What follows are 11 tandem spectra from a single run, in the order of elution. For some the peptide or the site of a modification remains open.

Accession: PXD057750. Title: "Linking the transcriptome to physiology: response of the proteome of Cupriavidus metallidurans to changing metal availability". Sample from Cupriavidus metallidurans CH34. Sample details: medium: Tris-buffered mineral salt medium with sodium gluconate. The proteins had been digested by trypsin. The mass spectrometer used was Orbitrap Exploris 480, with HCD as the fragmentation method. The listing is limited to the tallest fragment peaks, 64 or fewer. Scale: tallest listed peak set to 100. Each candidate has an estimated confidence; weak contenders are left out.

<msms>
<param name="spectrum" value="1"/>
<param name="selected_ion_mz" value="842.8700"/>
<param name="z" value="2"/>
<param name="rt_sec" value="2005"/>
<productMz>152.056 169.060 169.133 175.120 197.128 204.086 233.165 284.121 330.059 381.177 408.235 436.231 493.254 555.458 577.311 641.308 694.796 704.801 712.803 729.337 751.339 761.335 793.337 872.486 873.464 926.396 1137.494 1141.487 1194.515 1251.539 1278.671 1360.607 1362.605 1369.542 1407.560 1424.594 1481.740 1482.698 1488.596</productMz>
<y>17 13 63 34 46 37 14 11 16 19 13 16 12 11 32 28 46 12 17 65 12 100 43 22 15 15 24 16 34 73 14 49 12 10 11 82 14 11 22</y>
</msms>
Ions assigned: 175.12 y1 +R, 641.31 y5, 793.34 y14++, 197.13 b2 +VP, 577.31 y5-CH4SO, 761.34 y14-CH4SO++, 169.13 a2, 381.18 internal-PPAD
Sequences that fit:
1. VPPADNTSM[+15.9949]DGYVM[+15.9949]R | 0.90
Formula: C69H109N19O26S2; Species: Cupriavidus metallidurans; Measured neutral mass: 1683.725 Da; Residues whose order the peaks leave open: P3-D10, G11-M14

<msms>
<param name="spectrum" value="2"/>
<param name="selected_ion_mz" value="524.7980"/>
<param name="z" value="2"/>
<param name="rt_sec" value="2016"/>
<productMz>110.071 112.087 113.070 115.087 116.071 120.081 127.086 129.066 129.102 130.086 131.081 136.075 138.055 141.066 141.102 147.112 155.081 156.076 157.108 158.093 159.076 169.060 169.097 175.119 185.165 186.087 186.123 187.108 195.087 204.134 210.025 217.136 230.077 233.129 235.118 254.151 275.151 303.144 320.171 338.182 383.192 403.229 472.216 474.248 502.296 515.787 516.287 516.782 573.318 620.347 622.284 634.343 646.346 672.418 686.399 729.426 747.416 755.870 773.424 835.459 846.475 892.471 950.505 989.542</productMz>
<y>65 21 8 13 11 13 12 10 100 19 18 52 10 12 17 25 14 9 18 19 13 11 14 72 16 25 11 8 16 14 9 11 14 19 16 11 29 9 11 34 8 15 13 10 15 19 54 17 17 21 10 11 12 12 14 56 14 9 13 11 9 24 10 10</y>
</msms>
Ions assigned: 175.12 y1 +R, 729.43 y7, 892.47 y8 +Y, 320.17 b2 +RY, 474.25 b4 +PG, 573.32 b5 +V, 686.40 b6 +L, 773.42 b7 +S, 157.11 y1-H2O, 158.09 y1-NH3, 303.14 b2-NH3, 515.79 parent-H2O++, 516.29 parent-NH3++, 254.15 internal-PGV, 112.09 imm(R-NH3), 136.08 imm(Y)
Sequences that fit:
1. RYPGVLSTR | 0.99
Formula: C46H77N15O13; Species: Cupriavidus metallidurans; Measured neutral mass: 1047.581 Da; Residues whose order the peaks leave open: P3-G4

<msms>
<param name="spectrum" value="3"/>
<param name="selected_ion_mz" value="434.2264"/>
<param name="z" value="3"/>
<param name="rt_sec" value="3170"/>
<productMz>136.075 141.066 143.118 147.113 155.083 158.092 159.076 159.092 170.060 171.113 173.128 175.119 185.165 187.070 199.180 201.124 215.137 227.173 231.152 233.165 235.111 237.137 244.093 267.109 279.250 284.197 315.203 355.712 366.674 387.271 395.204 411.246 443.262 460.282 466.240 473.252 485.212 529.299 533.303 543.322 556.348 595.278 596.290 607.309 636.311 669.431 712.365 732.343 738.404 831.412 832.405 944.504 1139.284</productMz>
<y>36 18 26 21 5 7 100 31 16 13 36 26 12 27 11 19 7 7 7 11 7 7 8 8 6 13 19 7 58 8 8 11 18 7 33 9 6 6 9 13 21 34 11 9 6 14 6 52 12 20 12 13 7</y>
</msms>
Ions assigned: 175.12 y1 +R, 395.20 y3 +GY, 466.24 y4 +A, 595.28 y5 +E, 732.34 y6 +H, 366.67 y6++, 831.41 y7 +V, 187.07 b2 +DA, 244.09 b3 +G, 158.09 y1-NH3, 159.08 a2, 143.12 internal-GL-CO, 171.11 internal-GL, 199.18 internal-LL-CO, 227.17 internal-LL, 237.14 internal-VH, 267.11 internal-HE, 284.20 internal-GLL, 136.08 imm(Y)
Sequences that fit:
1. DAGLLVHEAGYR | 0.99
Formula: C57H89N17O18; Species: Cupriavidus metallidurans; Measured neutral mass: 1299.657 Da; Residues whose order the peaks leave open: D1-A2, G10-Y11

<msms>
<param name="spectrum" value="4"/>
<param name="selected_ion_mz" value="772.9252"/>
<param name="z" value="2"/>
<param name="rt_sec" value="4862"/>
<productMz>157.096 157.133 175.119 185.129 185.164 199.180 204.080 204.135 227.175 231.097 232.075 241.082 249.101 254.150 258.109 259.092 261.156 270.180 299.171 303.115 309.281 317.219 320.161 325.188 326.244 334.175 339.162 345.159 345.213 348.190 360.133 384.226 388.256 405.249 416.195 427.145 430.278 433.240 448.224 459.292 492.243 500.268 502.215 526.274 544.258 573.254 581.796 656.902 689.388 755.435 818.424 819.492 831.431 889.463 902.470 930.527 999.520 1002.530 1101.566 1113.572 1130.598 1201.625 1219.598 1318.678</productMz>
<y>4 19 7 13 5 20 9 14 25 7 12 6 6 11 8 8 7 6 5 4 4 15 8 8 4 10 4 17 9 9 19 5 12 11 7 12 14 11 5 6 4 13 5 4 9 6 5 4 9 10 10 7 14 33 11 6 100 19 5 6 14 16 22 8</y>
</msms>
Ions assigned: 175.12 y1 +R, 430.28 y4 +LAA, 831.43 y9, 902.47 y10 +A, 999.52 y11 +P, 500.27 y11++, 581.80 y12++ +Y, 1219.60 y13 +G, 1318.68 y14 +V, 227.18 b2 +IL, 326.24 b3 +V, 199.18 a2, 270.18 internal-LVG, 320.16 internal-VGY
Sequences that fit:
1. ILVGYPAGGTADLAAR | 0.99
Formula: C69H113N19O21; Species: Cupriavidus metallidurans; Measured neutral mass: 1543.836 Da; Residues whose order the peaks leave open: G8-D12, L13-A15
Probable second peptide in the scan: AIC[+57.0215]AQIAETEAALGK/2 at m/z 773.40, with 185.13 b2, 204.14 y2, 317.22 y3, 345.16 b3, 388.26 y4, 416.20 b4, 459.29 y5, 544.26 b5, 689.39 y7, 818.42 y8, 889.46 y9, 1130.60 y11

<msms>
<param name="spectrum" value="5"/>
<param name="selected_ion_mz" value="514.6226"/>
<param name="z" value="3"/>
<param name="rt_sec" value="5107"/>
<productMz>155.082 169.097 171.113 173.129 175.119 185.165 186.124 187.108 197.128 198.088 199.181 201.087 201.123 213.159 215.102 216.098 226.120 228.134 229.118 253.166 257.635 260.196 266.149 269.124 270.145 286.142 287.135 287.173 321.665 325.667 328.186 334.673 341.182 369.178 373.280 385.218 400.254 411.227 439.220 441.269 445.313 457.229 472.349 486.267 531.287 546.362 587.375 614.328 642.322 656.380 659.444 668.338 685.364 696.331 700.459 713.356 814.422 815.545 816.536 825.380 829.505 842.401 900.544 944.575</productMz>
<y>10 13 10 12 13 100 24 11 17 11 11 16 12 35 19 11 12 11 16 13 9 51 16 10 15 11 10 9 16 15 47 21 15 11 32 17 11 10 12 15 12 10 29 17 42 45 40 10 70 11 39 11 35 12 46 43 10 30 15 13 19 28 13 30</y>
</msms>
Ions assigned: 260.20 y2 +LK, 373.28 y3 +L, 472.35 y4 +V, 587.38 y5 +D, 700.46 y6 +L, 829.51 y7 +E, 900.54 y8 +A, 385.22 b3 +LRD, 257.64 b4++ +E, 642.32 b5 +Q, 321.67 b5++, 713.36 b6 +A, 842.40 b7 +E, 253.17 b2-NH3, 696.33 b6-NH3, 825.38 b7-NH3, 614.33 a5, 685.36 a6, 328.19 internal-LDV, 441.27 internal-LDVL, 457.23 internal-ELDV
Sequences that fit:
1. LRDEQAELDVLLK | 0.99
Formula: C67H116N18O23; Species: Cupriavidus metallidurans; Measured neutral mass: 1540.846 Da; Residues whose order the peaks leave open: L1-D3, L12-K13

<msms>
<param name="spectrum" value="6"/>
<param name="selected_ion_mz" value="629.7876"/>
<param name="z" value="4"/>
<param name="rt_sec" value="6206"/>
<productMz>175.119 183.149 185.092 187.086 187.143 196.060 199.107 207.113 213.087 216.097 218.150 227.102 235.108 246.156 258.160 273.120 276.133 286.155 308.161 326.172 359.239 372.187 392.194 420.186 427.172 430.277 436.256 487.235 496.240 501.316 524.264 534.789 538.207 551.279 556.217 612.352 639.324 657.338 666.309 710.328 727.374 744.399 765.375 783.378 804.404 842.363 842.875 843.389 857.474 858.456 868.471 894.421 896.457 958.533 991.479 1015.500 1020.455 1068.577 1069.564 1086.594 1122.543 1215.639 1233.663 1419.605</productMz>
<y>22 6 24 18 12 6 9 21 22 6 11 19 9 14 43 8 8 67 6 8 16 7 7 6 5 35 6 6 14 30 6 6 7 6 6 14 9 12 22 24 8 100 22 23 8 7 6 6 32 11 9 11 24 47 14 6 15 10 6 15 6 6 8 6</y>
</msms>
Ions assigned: 175.12 y1 +R, 246.16 y2 +A, 524.26 y4 +MF, 710.33 y6 +GE, 1020.46 y8 +YF, 842.36 y15++, 213.09 b2 +DP, 326.17 b3 +L, 308.16 b3-H2O, 185.09 a2
Sequences that fit:
1. DPLSFATTGHASSSHYFGEMFAR | 0.90
Formula: C112H158N30O35S; Species: Cupriavidus metallidurans; Measured neutral mass: 2515.121 Da; Residues whose order the peaks leave open: D1-P2, S4-T8, G9-H15, Y16-F17, G18-E19, M20-F21

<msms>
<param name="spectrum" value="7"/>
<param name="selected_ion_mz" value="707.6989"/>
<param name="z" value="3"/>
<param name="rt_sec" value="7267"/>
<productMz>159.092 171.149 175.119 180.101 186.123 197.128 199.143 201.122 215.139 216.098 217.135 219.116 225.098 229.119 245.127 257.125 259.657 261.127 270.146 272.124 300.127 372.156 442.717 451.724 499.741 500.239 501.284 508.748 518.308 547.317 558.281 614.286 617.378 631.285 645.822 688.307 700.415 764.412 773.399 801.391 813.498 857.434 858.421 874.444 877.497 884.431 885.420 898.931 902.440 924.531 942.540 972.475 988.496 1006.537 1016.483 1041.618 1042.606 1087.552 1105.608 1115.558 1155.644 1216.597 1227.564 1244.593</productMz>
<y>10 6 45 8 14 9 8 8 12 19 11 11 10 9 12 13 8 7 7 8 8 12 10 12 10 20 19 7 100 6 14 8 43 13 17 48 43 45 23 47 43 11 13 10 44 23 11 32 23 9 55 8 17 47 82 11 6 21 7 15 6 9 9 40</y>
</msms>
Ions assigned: 175.12 y1 +R, 518.31 y4 +PFV, 259.66 y4++, 617.38 y5 +V, 764.41 y6 +M[+15.9949], 877.50 y7 +I, 1006.54 y8 +E, 1105.61 y9 +V, 631.29 b5, 688.31 b6 +G, 801.39 b7 +L, 902.44 b8 +T, 451.72 b8++, 1016.48 b9 +N, 508.75 b9++, 1115.56 b10 +V, 558.28 b10++, 1244.59 b11 +E, 501.28 y4-NH3, 700.42 y6-CH4SO, 813.50 y7-CH4SO, 942.54 y8-CH4SO, 1155.64 y10-CH4SO, 884.43 b8-H2O, 885.42 b8-NH3, 442.72 b8-H2O++, 499.74 b9-H2O++, 1227.56 b11-NH3, 614.29 b11-NH3++, 773.40 a7, 874.44 a8, 1087.55 a10, 1216.60 a11, 197.13 internal-VP, 201.12 internal-VE-CO, 215.14 internal-LT, 216.10 internal-TN, 217.14 internal-PF-CO, 229.12 internal-VE, 245.13 internal-PF, 261.13 internal-IM[+15.9949]
Sequences that fit:
1. VRDEMGLTNVEIM[+15.9949]VPFVR | 0.99
Formula: C92H153N25O28S2; Species: Cupriavidus metallidurans; Measured neutral mass: 2120.075 Da; Residues whose order the peaks leave open: V1-M5, P15-V17

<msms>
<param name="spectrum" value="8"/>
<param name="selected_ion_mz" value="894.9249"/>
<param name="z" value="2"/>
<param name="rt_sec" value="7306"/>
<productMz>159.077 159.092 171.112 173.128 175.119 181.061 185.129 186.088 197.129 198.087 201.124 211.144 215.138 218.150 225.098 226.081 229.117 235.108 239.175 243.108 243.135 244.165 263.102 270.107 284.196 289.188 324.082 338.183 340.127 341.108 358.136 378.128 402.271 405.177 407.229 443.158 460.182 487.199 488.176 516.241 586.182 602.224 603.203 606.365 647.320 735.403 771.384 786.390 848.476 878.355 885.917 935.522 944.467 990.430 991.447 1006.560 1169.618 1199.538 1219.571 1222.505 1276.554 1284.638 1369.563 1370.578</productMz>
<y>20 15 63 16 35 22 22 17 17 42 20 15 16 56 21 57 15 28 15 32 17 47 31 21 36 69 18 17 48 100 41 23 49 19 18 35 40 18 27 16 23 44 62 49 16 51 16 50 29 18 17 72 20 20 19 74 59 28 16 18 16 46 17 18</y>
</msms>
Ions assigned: 218.15 y2 +AK, 289.19 y3 +A, 402.27 y4 +I, 606.37 y6 +GF, 735.40 y7 +E, 848.48 y8 +I, 935.52 y9 +S, 1006.56 y10 +A, 1169.62 y11 +Y, 1284.64 y12 +D, 243.11 b2 +QN, 358.14 b3 +D, 201.12 y2-NH3, 225.10 b2-H2O, 226.08 b2-NH3, 340.13 b3-H2O, 341.11 b3-NH3, 487.20 b4-H2O, 488.18 b4-NH3, 602.22 b5-H2O, 603.20 b5-NH3, 1222.51 b11-H2O, 1369.56 b12-H2O, 885.92 parent-H2O++, 159.08 internal-AS, 185.13 internal-IA, 215.14 internal-IE-CO, 235.11 internal-YA, 243.14 internal-IE, 263.10 internal-DF, 378.13 internal-DFD, 1370.58 b12-H2O 13C
Sequences that fit:
1. QNDFDYASIEGFIAAK | 0.99
Formula: C81H117N19O27; Species: Cupriavidus metallidurans; Measured neutral mass: 1787.835 Da; Residues whose order the peaks leave open: Q1-N2, G11-F12, A15-K16

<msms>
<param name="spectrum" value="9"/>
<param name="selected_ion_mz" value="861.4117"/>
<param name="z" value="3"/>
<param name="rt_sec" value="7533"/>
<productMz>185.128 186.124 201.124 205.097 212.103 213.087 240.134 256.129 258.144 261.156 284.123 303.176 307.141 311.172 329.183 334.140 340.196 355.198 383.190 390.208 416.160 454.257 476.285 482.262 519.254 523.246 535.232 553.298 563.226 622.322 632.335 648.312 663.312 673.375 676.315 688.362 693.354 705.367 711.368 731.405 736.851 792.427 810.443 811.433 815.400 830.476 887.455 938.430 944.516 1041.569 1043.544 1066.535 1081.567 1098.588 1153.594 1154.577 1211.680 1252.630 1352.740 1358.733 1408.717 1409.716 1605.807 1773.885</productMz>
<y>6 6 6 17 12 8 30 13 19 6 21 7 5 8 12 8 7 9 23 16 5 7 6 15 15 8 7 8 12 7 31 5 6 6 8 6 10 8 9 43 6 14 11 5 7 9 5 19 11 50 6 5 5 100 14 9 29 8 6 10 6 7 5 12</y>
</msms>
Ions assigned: 476.29 y4, 688.36 y6 +PD, 663.31 y12++, 736.85 y13++ +F, 205.10 b2 +GF, 334.14 b3 +E
Sequences that fit:
1. GFEAYSWIGVFGPAHM[+15.9949]QPDTVTR | 0.90
Formula: C118H168N30O34S; Species: Cupriavidus metallidurans; Measured neutral mass: 2581.213 Da; Residues whose order the peaks leave open: G1-F2, A4-V10, G12-Q17, P18-D19, T20-R23
Probable second peptide in the scan: ASVAPDAVVPASC[+57.0215]FIGPNVVIESGAR/3 at m/z 861.78, with 258.14 b3, 303.18 y3, 329.18 b4, 390.21 y4, 519.25 y5, 632.34 y6, 711.37 b8, 731.41 y7, 830.48 y8, 944.52 y9, 1041.57 y10, 1098.59 y11, 1211.68 y12, 1358.73 y13, 1605.81 y15, 1773.89 y17

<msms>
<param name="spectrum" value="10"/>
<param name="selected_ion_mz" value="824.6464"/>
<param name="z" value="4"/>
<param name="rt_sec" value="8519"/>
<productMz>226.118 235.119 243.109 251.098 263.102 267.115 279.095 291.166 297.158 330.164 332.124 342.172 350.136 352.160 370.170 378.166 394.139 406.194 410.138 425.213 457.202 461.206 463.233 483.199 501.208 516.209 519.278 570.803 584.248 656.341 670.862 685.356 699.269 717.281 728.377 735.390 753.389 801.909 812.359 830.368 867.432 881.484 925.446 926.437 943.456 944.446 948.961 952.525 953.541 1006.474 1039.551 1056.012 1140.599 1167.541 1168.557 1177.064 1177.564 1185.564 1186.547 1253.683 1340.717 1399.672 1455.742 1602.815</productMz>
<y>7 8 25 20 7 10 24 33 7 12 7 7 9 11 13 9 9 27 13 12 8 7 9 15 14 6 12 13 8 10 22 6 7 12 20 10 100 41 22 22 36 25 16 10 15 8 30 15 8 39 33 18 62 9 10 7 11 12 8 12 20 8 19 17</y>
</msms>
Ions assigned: 291.17 y3 +SGK, 406.19 y4 +D, 519.28 y5 +I, 656.34 y6 +H, 753.39 y7 +P, 881.48 y8 +K, 952.53 y9 +A, 1039.55 y10 +S, 1140.60 y11 +T, 570.80 y11++, 1253.68 y12 +I, 1340.72 y13 +S, 670.86 y13++, 1455.74 y14 +D, 728.38 y14++, 1602.82 y15 +F, 801.91 y15++, 867.43 y16++ +M, 948.96 y17++ +Y, 1006.47 y18++ +D, 1056.01 y19++ +V, 1177.06 y22++ +GGQ, 370.17 b5, 501.21 b6 +M, 717.28 b8 +TD, 830.37 b9 +L, 943.46 b10 +L, 1185.56 b13 +GGQ, 926.44 b27+++, 1168.56 y22-NH3++, 352.16 b5-H2O, 483.20 b6-H2O, 584.25 b7-H2O, 699.27 b8-H2O, 812.36 b9-H2O, 925.45 b10-H2O, 1167.54 b13-H2O, 226.12 internal-GPA, 235.12 internal-PH, 243.11 internal-GGQ, 263.10 internal-FD, 279.10 internal-DY, 330.16 internal-TDL, 332.12 internal-FDS-H2O, 350.14 internal-FDS, 378.17 internal-VDY, 410.14 internal-DYM, 461.21 internal-MTDL, 463.23 internal-PHID, 516.21 internal-PAMTD, 1177.56 y22++ 13C
Sequences that fit:
1. GSGPAMTDLLGGQVDYMFDSITSAKPHIDSGK | 0.99
Formula: C142H223N37O49S2; Species: Cupriavidus metallidurans; Measured neutral mass: 3294.556 Da; Residues whose order the peaks leave open: G1-A5, T7-D8, G11-Q13, S30-K32

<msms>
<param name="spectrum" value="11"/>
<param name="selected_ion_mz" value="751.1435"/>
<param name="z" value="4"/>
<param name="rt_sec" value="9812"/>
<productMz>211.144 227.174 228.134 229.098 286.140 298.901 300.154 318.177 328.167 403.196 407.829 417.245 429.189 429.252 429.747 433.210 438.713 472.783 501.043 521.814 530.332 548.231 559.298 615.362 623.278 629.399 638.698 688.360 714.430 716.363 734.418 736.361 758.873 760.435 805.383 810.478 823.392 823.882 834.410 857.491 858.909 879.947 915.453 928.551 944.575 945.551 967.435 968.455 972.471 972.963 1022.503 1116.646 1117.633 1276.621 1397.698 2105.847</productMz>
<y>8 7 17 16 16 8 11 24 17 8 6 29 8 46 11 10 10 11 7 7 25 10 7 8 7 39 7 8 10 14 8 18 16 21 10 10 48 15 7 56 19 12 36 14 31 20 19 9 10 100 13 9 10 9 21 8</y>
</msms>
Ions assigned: 734.42 y7, 944.58 y9 +PI, 472.78 y9++, 1116.65 y11 +TA, 623.28 b6, 736.36 b7 +L, 967.44 b9 +C[+57.0215]A
Sequences that fit:
1. HLEAGDLC[+57.0215]AVVTATNSFVTAPIAQAFGIK | 0.60
Measured neutral mass: 3000.545 Da